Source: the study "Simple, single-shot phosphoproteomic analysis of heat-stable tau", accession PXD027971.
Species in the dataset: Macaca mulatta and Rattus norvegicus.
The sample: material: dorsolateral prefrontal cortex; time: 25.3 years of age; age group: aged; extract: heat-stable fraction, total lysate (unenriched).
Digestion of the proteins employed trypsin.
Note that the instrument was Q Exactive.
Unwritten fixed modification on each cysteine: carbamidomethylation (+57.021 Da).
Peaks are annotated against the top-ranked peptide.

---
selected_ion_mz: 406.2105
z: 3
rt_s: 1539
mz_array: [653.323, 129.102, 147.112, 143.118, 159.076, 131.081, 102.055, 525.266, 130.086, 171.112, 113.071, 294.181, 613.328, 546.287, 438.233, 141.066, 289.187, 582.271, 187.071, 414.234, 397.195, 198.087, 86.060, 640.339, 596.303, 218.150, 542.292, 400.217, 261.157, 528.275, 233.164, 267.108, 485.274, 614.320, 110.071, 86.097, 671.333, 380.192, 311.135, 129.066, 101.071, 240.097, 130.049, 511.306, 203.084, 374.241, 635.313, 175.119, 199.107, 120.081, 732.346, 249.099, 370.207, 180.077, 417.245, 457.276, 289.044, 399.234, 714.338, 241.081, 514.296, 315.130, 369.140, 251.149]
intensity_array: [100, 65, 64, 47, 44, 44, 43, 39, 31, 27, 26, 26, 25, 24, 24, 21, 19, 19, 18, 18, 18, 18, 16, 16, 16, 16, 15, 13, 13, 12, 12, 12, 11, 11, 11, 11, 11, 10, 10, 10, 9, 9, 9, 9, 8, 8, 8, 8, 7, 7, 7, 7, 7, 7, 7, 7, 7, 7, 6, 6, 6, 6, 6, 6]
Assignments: 147.112 y1 | 218.150 y2 | 289.187 y3 | 417.245 y4 | 546.287 y5 | 732.346 y7 | 414.234 b4 | 485.274 b5 | 542.292 b6 | 671.333 b7 | 129.102 y1-H2O | 130.086 y1-NH3 | 399.234 y4-H2O | 400.217 y4-NH3 | 528.275 y5-H2O | 714.338 y7-H2O | 199.107 b4-NH3^2 | 525.266 b6-NH3 | 653.323 b7-H2O | 457.276 a5 | 514.296 a6 | 315.130 int. EGAG | 101.071 imm Q | 102.055 imm E
Candidates, best first:
1. KVEGAGEEQAAK [firm]
Calculated monoisotopic mass: 1215.6095 Da
Error: +0.1 ppm
Intensity explained: 47%
Bonds covered: 8 of 11
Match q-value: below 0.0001
Protein: Neurofilament light polypeptide (NEFL, F7ED68)
Organism: Macaca mulatta
Precursor neutral mass: 1215.610 Da
Stretches of unproven order: K1-G4